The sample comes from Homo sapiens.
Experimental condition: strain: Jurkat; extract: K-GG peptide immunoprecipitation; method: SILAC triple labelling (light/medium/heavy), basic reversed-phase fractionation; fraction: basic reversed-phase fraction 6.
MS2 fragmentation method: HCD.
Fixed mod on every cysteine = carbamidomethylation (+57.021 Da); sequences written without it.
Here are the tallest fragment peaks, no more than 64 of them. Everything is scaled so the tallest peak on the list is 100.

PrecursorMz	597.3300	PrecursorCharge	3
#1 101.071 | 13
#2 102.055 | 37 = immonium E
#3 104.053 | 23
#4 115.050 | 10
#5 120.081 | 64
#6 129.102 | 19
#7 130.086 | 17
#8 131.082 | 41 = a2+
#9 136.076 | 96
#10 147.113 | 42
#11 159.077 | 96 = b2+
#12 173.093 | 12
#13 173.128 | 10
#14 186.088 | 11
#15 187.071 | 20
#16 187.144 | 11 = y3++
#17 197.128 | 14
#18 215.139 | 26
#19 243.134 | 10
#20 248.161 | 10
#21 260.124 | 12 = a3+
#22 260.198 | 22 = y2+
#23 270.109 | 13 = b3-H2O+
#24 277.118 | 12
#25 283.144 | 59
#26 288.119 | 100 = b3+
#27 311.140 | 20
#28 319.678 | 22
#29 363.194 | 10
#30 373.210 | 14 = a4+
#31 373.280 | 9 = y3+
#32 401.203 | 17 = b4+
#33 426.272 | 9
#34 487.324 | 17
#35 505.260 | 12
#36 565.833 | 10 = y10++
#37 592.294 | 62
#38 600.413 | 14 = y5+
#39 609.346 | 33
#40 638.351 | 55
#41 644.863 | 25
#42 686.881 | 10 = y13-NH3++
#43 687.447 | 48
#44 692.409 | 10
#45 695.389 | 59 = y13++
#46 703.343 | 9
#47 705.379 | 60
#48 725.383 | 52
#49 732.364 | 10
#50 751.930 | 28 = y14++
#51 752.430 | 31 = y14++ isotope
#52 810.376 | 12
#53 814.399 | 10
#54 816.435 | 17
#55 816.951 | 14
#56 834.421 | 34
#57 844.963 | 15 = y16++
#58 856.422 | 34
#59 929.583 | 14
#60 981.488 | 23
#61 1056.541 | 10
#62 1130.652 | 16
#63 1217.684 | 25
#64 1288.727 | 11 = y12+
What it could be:
1) TGEITASSN[+0.9840]KSLNLLKI | favoured, 80%
2) TGEITASSNKSLN[+0.9840]LLKI | outside chance, 10%
Organism: Homo sapiens
Neutral mass: 1788.968 Da